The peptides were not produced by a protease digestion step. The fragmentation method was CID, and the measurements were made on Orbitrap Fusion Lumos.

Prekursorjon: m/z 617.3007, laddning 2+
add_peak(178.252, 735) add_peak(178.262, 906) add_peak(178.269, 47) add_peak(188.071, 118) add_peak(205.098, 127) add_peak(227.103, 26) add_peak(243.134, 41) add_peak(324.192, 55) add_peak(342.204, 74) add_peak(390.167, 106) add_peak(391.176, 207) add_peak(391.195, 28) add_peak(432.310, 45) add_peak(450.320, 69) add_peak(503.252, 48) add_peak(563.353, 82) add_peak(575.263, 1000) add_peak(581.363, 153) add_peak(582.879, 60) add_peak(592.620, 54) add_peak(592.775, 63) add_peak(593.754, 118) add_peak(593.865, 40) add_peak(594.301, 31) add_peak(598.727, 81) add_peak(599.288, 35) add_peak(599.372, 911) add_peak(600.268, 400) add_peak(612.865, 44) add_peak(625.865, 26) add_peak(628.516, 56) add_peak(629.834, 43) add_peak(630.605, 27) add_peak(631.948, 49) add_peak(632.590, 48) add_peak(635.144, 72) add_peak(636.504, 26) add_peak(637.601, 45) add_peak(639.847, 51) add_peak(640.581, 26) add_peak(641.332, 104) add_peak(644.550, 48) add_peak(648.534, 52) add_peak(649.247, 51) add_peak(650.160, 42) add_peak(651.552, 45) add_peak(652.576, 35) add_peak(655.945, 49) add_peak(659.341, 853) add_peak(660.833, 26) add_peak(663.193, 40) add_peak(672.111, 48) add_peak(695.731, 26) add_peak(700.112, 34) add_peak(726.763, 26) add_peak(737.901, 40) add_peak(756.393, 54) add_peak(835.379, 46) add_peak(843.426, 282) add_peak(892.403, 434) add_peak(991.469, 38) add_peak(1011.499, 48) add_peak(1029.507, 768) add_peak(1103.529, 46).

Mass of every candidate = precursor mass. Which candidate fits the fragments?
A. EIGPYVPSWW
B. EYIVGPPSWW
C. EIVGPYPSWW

C, which is EIVGPYPSWW.

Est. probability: 0.99
Fragment matches: y1 = 205.098; b2 = 243.134; b3-H2O = 324.192; b3 = 342.204; y2 = 391.176; y4 = 575.263; b6-H2O = 641.332; b6 = 659.341; b7 = 756.393; y6 = 835.379; b8 = 843.426; y7 = 892.403; y8 = 991.469; b9-H2O = 1011.499; b9 = 1029.507